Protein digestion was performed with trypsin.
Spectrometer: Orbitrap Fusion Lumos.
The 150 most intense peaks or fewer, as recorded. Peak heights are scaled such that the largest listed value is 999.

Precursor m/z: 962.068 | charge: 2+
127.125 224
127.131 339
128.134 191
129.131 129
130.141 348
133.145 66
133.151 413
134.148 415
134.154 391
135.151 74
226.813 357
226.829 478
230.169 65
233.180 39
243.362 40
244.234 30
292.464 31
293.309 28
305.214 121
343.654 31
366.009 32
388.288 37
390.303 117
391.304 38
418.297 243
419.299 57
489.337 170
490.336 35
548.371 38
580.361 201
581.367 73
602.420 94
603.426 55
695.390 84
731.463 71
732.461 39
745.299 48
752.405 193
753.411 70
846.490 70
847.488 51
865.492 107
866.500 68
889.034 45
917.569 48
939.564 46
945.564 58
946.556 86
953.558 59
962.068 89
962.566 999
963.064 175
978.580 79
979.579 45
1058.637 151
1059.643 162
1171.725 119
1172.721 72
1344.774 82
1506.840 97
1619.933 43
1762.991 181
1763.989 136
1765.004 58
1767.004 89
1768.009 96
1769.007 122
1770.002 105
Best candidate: [TMTpro]-IALES[Formyl]VLLGDK[TMTpro]E (high)
Molecular formula: C74[13C]14H149N15[15N]4O27
Calculated mass: 1922.1221 Da
Share of listed intensity explained: 60%
Backbone bonds with an ion: 10 of 11
Neutral mass: 1922.121 Da
Fragment matches:
tag reporter 134.15
tag reporter 133.15
tag reporter 134.15
tag reporter 130.14
tag reporter 127.13
b1 418.30
tag reporter 127.13
y2 580.36
y4 752.41
tag reporter 128.13
b2 489.34
y7-H2O 1059.64
b7 1058.64
tag reporter 129.13
tag ion 305.21
b8 1171.73
a1 390.30
y5 865.49
b3 602.42
precursor++ 962.07
y3 695.39
y6 978.58
tag reporter 135.15
y2 M+1 581.37
b8 M+1 1172.72
b4 731.46
y4 M+1 753.41
b5 846.49
y5 M+1 866.50
tag reporter 133.15
precursor-NH3++ 953.56
b6 945.56
b1 M+1 419.30
b3 M+1 603.43
b5 M+1 847.49
a6 917.57
y6 M+1 979.58
b4 M+1 732.46
a1 M+1 391.30
b2 M+1 490.34